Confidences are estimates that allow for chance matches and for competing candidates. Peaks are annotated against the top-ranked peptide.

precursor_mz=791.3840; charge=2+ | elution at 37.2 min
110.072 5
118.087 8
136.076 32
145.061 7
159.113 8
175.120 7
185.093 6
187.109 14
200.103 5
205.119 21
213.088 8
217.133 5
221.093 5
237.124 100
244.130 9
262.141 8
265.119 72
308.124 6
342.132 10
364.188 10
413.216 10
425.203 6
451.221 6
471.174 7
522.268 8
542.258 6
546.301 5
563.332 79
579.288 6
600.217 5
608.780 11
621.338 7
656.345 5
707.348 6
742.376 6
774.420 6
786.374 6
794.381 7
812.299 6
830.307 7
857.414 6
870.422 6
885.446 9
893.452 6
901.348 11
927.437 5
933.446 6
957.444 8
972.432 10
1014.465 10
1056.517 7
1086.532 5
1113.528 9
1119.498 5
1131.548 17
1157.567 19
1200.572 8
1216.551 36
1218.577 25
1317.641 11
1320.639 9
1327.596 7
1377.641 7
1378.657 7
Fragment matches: imm H (110.072); y1 (118.087); imm Y (136.076); internal GS (145.061); internal SP (185.093); y2-H2O (187.109); y2 (205.119); internal YG (221.093); a2 (237.124); y3-H2O (244.130); y3 (262.141); b2 (265.119); internal YGS (308.124); b3 (364.188); y4 (425.203); b4 (451.221); b12++ (579.288); b7 (786.374); b8 (885.446); y10 (933.446); b11 (1086.532); y12-H2O (1113.528); y12 (1131.548); b12 (1157.567); y13-H2O (1200.572); y13 (1218.577); y14 (1317.641); b13 (1320.639); b14 (1377.641)
Suggested sequence: TYVSPTHVGSGAYGSV
Estimated probability: 0.99
Close rivals: none in contention
Mods: none
Molecular formula: C70H104N18O24
Monoisotopic mass: 1580.7471 Da
Share of listed intensity explained: 57%
Protein match: Mitogen-activated protein kinase 13 (MAPK13, O15264)
Organism: Homo sapiens
Precursor neutral mass: 1580.753 Da
Stretches of unproven order: T1-Y2, P5-T6, G9-G11
Looks chimeric with: DPEEETEAQQPFDDSLEHEK/3 at m/z 791.68, with b2 (213.088); b3 (342.132); y3 (413.216); b4 (471.174); y4 (542.258); b5 (600.217); y6 (742.376); b7 (830.307); b8 (901.348); y8 (972.432); y9 (1119.498); y10 (1216.551)

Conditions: The sample derives from Homo sapiens. Fragmentation used: HCD.